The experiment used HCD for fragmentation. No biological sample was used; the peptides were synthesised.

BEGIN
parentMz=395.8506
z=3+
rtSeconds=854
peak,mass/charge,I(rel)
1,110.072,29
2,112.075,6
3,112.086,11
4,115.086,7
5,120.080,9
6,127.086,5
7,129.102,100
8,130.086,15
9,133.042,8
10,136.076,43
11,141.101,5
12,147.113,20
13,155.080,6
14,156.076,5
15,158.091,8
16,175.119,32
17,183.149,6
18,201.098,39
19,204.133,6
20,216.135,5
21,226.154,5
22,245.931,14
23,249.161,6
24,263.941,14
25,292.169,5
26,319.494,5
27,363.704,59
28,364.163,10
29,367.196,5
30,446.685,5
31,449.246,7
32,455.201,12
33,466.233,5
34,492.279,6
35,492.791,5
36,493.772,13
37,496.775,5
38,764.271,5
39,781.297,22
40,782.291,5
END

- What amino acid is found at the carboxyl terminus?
  The residue is lysine (K).

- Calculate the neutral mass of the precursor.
  Computed: 1184.530 Da. Method: (m/z − 1.00728) × 3.

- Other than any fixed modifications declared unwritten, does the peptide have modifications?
  Yes. To report: carbamidomethylation on C4 and carbamidomethylation on C7.

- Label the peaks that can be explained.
  - y1 +K, 147.113
- y2 +G, 204.133
- y3 +C[+57.0215], 364.163
- y6 +C[+57.0215]QE, 781.297
- y7^2+ +K, 455.201
- y1-H2O, 129.102
- y1-NH3, 130.086
- y6-NH3, 764.271
- y7-NH3^2+, 446.685
- a2, 249.161
- C(cam) immonium, 133.042
- Y immonium, 136.076

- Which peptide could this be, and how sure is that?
  LYKC[+57.0215]QEC[+57.0215]GK
Confidence in the match: 0.99

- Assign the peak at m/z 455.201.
  m/z 455.201 = y7^2+; the last 7 residues (KCQECGK), charge 2+.